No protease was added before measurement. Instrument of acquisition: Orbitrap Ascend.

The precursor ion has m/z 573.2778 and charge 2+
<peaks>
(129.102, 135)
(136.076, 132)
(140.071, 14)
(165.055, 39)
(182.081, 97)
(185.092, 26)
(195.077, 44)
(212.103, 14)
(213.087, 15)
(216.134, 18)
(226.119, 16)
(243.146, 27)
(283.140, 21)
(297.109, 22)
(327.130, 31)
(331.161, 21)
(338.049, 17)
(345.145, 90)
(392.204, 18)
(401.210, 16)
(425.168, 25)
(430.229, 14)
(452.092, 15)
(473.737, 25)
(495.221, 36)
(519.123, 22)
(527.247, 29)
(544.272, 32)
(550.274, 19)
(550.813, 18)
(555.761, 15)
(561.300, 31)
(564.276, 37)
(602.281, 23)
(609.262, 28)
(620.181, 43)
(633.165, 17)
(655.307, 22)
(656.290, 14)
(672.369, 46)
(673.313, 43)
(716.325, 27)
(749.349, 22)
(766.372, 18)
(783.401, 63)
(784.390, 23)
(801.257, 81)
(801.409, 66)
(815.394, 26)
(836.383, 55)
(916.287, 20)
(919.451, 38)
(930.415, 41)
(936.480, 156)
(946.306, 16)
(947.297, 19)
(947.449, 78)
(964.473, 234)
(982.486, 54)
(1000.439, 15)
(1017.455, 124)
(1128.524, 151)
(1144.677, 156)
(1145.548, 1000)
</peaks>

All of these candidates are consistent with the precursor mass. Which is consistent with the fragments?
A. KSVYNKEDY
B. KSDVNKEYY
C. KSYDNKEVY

Option B: KSDVNKEYY.

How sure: 99%
Fragment assignments:
| m/z | ion |
|---|---|
| 182.081 | y1 |
| 345.145 | y2 |
| 602.281 | y4 |
| 716.325 | y5 |
| 815.394 | y6 |
| 930.415 | y7 |
| 1017.455 | y8 |
| 216.134 | b2 |
| 331.161 | b3 |
| 430.229 | b4 |
| 544.272 | b5 |
| 672.369 | b6 |
| 801.409 | b7 |
| 401.210 | b7++ |
| 964.473 | b8 |
| 527.247 | b5-NH3 |
| 783.401 | b7-H2O |
| 784.390 | b7-NH3 |
| 392.204 | b7-H2O++ |
| 947.449 | b8-NH3 |
| 473.737 | b8-H2O++ |
| 936.480 | a8 |
| 564.276 | parent-H2O++ |
| 1145.548 | parent |
| 136.076 | Imm-Y |